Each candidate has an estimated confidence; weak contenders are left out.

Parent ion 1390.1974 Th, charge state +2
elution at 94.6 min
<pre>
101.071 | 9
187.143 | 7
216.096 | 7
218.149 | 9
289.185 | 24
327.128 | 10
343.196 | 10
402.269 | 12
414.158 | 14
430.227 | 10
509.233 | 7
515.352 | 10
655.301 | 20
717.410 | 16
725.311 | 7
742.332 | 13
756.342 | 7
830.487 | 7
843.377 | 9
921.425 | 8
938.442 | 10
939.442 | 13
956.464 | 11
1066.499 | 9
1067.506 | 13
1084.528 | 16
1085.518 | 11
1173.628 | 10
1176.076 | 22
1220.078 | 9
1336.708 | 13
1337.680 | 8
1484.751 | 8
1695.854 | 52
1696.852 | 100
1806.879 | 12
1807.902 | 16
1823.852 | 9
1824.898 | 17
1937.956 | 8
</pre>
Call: TLQSPDNSIQPDFYTNQLSDLLAAK, secure, 99%
Molecular formula: C122H191N31O43
Calculated mass: 2778.3712 Da
Mass error: +3.3 ppm
Share of listed intensity explained: 68%
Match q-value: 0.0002
Stretches of unproven order: T1-Q3, P5-N7, P11-F13, Y14-Q17, S19-D20, A24-K25
Fragment matches:
218.149  y2
289.185  y3
402.269  y4
515.352  y5
717.410  y7
830.487  y8
1336.708  y12
1695.854  y15
343.196  b3
430.227  b4
756.342  b7
843.377  b8
956.464  b9
1084.528  b10
1806.879  y16-NH3
939.442  b9-NH3
187.143  a2
216.096  internal QS
327.128  internal PDN
414.158  internal SPDN
655.301  internal PDNSIQ
101.071  imm. Q
1696.852  y15 isotope

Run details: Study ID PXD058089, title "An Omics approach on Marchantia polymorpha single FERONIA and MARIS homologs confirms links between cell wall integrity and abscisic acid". The origin of the sample is Marchantia polymorpha. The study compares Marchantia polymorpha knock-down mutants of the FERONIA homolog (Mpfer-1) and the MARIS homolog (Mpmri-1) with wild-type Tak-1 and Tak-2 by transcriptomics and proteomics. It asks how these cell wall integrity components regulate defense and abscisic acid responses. Sample details: run type: fraction series; material: thallus with rhizoids; pooled conditions: Tak-1, Tak-2, Mpfer-1, Mpmri-1; extract: strong cation exchange fractionation; fraction: SCX fraction 6. Proteins were subjected to digestion with trypsin. The peptide ions were fragmented by HCD; the mass spectrometer was Q Exactive Plus.